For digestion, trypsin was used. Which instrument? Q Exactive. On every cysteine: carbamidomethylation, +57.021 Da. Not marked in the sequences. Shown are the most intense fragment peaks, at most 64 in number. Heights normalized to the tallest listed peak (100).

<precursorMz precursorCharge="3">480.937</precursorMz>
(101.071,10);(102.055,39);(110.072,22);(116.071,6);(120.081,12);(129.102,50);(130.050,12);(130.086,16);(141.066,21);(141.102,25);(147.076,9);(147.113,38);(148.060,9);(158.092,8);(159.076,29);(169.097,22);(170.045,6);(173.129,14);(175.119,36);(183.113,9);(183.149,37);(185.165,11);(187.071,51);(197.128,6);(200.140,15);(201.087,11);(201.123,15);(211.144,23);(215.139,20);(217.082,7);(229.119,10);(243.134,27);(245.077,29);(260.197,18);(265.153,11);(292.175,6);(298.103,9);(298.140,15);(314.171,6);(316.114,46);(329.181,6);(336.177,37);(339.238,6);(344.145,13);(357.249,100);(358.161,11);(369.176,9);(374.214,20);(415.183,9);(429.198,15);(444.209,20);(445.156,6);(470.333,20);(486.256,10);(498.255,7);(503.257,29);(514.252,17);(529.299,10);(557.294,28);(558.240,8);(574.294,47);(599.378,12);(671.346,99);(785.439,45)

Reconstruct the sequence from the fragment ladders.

The precursor, m/z 480.937 with charge state 3+, has neutral mass 1439.789 Da.

The y ions, taken from the C-terminus, build up from water plus a proton (19.018):
y1 147.113: +128.095 = K
y2 260.197: +113.084 = L/I
y3 357.249: +97.052 = P
y4 470.333: +113.084 = L/I
y5 599.378: +129.045 = E
y? 785.439: +186.061 = a gap (could be W, or A + D, or E + G, in either order)
End of the y ladder to MH+: 655.36 = an unread stretch

The b ions, taken from the N-terminus, build up from a proton (1.007):
b2 200.140: +199.133 = a gap (could be A + K, in either order)
b3 329.181: +129.041 = E
b4 444.209: +115.028 = D
b5 557.294: +113.085 = L/I

The complement of y 785.439 lies 99.07 from b 557.294: V

These singly charged ions give only part of the sequence: [199.133]EDLV[186.061]ELPLK. Read L as L or I.

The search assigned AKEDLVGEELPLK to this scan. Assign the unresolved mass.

199.133 Da is AK, whose residues add up to 199.132.
186.061 Da is GE, whose residues add up to 186.064.
Peptide mass: 1439.787 Da (calculated).

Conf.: confident, 99%
Matched peaks: y1 147.113 | y2 260.197 | y3 357.249 | y4 470.333 | y5 599.378 | y7 785.439 | b2 200.140 | b3 329.181 | b4 444.209 | b5 557.294 | y1-H2O 129.102 | y1-NH3 130.086 | y3-H2O 339.238 | b2-NH3 183.113 | a5 529.299 | int. GEE-H2O 298.103 | int. GEE 316.114 | int. EDL 358.161 | int. VGEE 415.183 | int. KEDL 486.256 | E immonium 102.055
Apparently also in the isolation window: LEADEVLPAEAQR [z=3] - y1 175.119 | b2 243.134 | b3 314.171 | y3 374.214 | b4 429.198 | y4 503.257 | b5 558.240 | y5 574.294 | y6 671.346